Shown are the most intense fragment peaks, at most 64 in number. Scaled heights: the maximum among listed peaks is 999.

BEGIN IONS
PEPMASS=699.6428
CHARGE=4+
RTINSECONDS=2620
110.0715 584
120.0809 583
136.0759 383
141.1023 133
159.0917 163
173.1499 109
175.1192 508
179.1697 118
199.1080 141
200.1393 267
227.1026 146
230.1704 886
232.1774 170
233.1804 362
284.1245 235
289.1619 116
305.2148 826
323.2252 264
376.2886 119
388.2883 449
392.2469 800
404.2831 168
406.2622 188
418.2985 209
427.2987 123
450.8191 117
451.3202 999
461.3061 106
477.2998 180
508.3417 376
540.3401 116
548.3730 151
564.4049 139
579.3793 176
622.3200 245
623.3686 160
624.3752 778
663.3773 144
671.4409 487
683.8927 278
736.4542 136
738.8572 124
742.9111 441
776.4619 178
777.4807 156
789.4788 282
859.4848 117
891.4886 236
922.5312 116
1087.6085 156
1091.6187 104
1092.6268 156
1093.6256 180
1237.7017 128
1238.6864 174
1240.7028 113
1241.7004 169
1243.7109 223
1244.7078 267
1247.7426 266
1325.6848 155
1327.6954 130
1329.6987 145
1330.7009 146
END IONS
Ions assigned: 451.3202 -> y1; 579.3793 -> y2; 777.4807 -> y4; 1247.7426 -> b9; 624.3752 -> b9²⁺; 120.0809 -> immonium F; 305.2148 -> tag ion
Potential peptides:
1. [TMTpro]-RILAGLGFDPEM[Oxidation]QNRPTQK[TMTpro]	0.60
Observed mass: 2794.542 Da

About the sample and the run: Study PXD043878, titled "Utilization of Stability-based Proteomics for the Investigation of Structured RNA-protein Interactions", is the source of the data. Taxon: Homo sapiens. Experimental condition: strain: LNCaP; material: nuclear lysate. Digestion was done with trypsin. Fragmentation by HCD; spectra measured on Orbitrap Exploris 480.